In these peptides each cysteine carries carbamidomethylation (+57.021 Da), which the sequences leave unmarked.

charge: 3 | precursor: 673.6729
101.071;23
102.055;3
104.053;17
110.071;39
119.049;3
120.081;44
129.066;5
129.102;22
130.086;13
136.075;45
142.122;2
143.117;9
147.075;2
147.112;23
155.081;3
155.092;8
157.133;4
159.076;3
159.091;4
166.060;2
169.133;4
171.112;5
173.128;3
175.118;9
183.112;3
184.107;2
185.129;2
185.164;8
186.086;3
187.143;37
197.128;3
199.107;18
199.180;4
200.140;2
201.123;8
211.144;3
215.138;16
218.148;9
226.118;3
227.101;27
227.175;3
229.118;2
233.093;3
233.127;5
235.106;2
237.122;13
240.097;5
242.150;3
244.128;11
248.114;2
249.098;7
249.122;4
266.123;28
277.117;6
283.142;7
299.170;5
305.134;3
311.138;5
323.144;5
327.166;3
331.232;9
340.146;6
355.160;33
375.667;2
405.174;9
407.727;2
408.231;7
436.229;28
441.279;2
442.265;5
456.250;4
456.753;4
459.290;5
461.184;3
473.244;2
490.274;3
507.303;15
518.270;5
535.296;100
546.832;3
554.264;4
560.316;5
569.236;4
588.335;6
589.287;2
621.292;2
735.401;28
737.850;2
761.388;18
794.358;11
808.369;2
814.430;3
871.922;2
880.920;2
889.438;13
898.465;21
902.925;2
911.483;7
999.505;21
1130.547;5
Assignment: HQGLVPEQMTYFEQLAK (almost certain)
Mods: none; Precursor mass error: +1.8 ppm; Share of listed intensity explained: 75%; Neutral mass: 2017.997 Da; Stretches of unproven order: H1-Q2, P6-E7
Peak labels: 101.071 is imm. Q, 102.055 is imm. E, 104.053 is imm. M, 110.071 is imm. H, 120.081 is imm. F, 129.102 is y1-H2O, 130.086 is y1-NH3, 136.075 is imm. Y, 143.117 is int(GL-CO), 147.112 is y1, 157.133 is int(LA-CO), 169.133 is int(VP-CO), 171.112 is int(GL), 185.129 is int(LA), 186.086 is int(QG), 197.128 is int(VP), 199.107 is int(PE-CO), 200.140 is y2-H2O, 201.123 is y2-NH3, 218.148 is y2, 227.101 is int(PE), 233.093 is int(MT), 242.150 is int(QL), 248.114 is b2-H2O, 249.098 is b2-NH3, 249.122 is int(FE-CO), 266.123 is b2, 277.117 is int(FE), 283.142 is int(YF-CO), 299.170 is int(QGL), 305.134 is b3-H2O, 311.138 is int(YF), 323.144 is b3, 331.232 is y3, 355.160 is int(PEQ), 405.174 is int(FEQ), 408.231 is a4, 436.229 is b4, 441.279 is y4-H2O, 442.265 is y4-NH3, 459.290 is y4, 507.303 is a5, 518.270 is b5-NH3, 535.296 is b5, 588.335 is y5, 621.292 is y10-NH3 2+, 735.401 is y6, 761.388 is b7, 889.438 is b8, 898.465 is y7, 999.505 is y8, 1130.547 is y9

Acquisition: Proteins were digested with trypsin. The instrument used was Q Exactive. The peak lists were processed by MaxQuant, which moves fragments of known charge to their 1+ m/z.